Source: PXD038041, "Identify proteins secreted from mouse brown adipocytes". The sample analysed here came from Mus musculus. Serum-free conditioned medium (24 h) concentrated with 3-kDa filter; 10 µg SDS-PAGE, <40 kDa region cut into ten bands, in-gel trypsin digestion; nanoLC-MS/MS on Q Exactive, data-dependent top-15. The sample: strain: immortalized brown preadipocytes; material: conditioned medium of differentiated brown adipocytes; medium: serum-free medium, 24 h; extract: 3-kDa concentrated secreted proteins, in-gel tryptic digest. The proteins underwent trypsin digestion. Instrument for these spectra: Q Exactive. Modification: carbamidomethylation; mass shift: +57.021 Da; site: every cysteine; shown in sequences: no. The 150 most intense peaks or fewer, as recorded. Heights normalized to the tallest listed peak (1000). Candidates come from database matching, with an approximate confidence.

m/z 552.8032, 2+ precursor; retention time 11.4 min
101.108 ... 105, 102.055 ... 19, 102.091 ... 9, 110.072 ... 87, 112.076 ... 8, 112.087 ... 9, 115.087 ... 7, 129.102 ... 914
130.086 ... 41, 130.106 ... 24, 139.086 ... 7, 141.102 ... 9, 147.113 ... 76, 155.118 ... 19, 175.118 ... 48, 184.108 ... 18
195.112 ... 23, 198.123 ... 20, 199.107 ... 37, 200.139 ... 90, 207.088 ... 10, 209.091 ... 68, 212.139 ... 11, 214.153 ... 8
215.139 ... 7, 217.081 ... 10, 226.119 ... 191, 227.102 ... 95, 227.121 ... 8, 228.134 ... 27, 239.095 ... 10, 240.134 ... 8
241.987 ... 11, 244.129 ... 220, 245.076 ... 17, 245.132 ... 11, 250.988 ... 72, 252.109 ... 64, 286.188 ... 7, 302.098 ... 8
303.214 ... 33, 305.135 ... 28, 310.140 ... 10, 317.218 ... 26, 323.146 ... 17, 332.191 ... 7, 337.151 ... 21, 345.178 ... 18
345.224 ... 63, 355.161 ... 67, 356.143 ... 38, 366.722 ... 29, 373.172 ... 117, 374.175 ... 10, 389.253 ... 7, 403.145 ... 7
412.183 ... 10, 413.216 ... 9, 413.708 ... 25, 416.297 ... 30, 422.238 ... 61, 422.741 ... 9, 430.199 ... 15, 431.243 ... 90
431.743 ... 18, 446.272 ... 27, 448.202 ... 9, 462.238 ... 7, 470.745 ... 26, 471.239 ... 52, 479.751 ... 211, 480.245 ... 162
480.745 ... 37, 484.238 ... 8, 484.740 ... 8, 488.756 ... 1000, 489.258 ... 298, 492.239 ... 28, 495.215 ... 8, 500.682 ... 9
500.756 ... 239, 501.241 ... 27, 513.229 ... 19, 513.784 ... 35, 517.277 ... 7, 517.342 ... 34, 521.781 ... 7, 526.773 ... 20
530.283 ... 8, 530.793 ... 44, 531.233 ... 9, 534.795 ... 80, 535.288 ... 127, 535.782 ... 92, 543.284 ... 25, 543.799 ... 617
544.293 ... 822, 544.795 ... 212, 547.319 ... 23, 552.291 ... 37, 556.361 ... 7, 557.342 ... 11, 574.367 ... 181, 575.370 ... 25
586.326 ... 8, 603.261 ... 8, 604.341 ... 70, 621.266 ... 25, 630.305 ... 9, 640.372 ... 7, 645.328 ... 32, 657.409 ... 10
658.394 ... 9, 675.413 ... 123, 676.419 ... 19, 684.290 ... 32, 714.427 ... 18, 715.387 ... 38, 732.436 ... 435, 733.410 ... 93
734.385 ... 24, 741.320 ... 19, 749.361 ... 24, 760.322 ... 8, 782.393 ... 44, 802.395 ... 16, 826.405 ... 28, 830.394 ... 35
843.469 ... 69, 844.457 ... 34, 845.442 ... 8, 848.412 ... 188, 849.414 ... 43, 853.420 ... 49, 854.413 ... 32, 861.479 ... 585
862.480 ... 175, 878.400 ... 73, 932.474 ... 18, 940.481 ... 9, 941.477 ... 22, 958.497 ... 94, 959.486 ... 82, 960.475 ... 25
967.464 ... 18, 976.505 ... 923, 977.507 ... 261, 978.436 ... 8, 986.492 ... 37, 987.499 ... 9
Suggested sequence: KDEGTGTLRK (99%)
Modified residues: none | Calculated monoisotopic mass: 1103.5935 Da | Precursor mass error: -1.5 ppm | Protein match: Talin-1 (Tln1, P26039) | Protein positions: 138-147 | Protein's organism: Mus musculus | Precursor neutral mass: 1103.592 Da | Residues whose order the peaks leave open: none
What each peak is: y9++ 488.76, y9+ 976.51, y1-H2O+ 129.10, precursor-NH3++ 544.29, precursor-H2O++ 543.80, y8+ 861.48, y7+ 732.44, y9++ isotope 489.26, y9+ isotope 977.51, b2+ 244.13, precursor-NH3++ isotope 544.80, b9++ 479.75, b2-H2O+ 226.12, y5+ 574.37, y8+ isotope 862.48, y9-NH3++ 480.25, y6+ 675.41, b3+ 373.17, a1+ 101.11, b2-NH3+ 227.10, b9+ 958.50, y8++ 431.24, y9-NH3+ 959.49, y1+ 147.11, y8-H2O+ 843.47, b3-H2O+ 355.16, y8-H2O++ 422.24, b9-NH3++ 471.24, y1-NH3+ 130.09, b3-NH3+ 356.14, y9-NH3++ isotope 480.75, y4+ 517.34, y8-NH3+ 844.46, y2+ 303.21, y3+ 416.30, y7++ 366.72, b9-H2O++ 470.75, y5+ isotope 575.37, y1-H2O+ isotope 130.11, b9-NH3+ 941.48, imm E 102.06, y6+ isotope 676.42, b5-H2O+ 513.23, y7-H2O+ 714.43, y8++ isotope 431.74, a3+ 345.18, int DE 245.08, b8+ 802.40, y5-NH3+ 557.34, b2+ isotope 245.13, int DE-CO 217.08, y6-H2O+ 657.41, b4-H2O+ 412.18, b3+ isotope 374.18, b9-H2O+ 940.48, imm R-NH3 112.09, y6-NH3+ 658.39, y8-H2O++ isotope 422.74, int DEG 302.10, b2-H2O+ isotope 227.12, int TL 215.14, int DEGT 403.15, y2-NH3+ 286.19, y5-H2O+ 556.36